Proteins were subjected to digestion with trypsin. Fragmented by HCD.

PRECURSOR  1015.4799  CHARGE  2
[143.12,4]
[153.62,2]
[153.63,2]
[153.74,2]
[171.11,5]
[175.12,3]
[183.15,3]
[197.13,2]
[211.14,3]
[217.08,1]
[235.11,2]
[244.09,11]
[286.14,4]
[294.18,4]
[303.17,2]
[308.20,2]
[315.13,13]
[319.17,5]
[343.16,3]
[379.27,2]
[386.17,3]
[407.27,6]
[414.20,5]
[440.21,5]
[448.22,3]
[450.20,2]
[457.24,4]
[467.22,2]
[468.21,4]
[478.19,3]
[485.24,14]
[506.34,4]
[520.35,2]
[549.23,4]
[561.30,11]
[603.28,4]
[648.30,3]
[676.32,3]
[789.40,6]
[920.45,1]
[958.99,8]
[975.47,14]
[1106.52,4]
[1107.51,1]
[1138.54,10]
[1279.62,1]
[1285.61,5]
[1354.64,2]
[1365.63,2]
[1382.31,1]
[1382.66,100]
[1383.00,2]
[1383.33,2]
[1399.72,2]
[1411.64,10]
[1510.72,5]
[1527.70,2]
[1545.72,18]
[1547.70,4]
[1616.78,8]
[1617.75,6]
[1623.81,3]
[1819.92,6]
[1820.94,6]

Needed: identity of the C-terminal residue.
R = arginine.

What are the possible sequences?
1) AVDQAYPFYGELDLESGR | 0.99

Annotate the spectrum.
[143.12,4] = a2
[153.62,2] = unassigned
[153.63,2] = unassigned
[153.74,2] = unassigned
[171.11,5] = b2
[175.12,3] = y1
[183.15,3] = unassigned
[197.13,2] = unassigned
[211.14,3] = unassigned
[217.08,1] = ES internal
[235.11,2] = AY internal
[244.09,11] = DQ internal
[286.14,4] = b3
[294.18,4] = unassigned
[303.17,2] = unassigned
[308.20,2] = unassigned
[315.13,13] = DQA internal
[319.17,5] = y3
[343.16,3] = VDQ internal
[379.27,2] = unassigned
[386.17,3] = unassigned
[407.27,6] = unassigned
[414.20,5] = b4
[440.21,5] = unassigned
[448.22,3] = y4
[450.20,2] = unassigned
[457.24,4] = a5
[467.22,2] = b5-H2O
[468.21,4] = b5-NH3
[478.19,3] = DQAY internal
[485.24,14] = b5
[506.34,4] = unassigned
[520.35,2] = unassigned
[549.23,4] = unassigned
[561.30,11] = y5
[603.28,4] = unassigned
[648.30,3] = b6
[676.32,3] = y6
[789.40,6] = y7
[920.45,1] = unassigned
[958.99,8] = unassigned
[975.47,14] = y9
[1106.52,4] = unassigned
[1107.51,1] = unassigned
[1138.54,10] = y10
[1279.62,1] = unassigned
[1285.61,5] = y11
[1354.64,2] = b12
[1365.63,2] = y12-NH3
[1382.31,1] = unassigned
[1382.66,100] = y12
[1383.00,2] = unassigned
[1383.33,2] = unassigned
[1399.72,2] = unassigned
[1411.64,10] = unassigned
[1510.72,5] = unassigned
[1527.70,2] = y13-H2O
[1545.72,18] = y13
[1547.70,4] = unassigned
[1616.78,8] = y14
[1617.75,6] = unassigned
[1623.81,3] = unassigned
[1819.92,6] = unassigned
[1820.94,6] = unassigned
Probably mixed in: LPPVLVGTFGEESGMQGALK (2+, m/z 1015.54): b2 211.14, b3 308.20, b4 407.27, b5 520.35, y9 920.45, y15 1510.72, y16 1623.81, y18 1819.92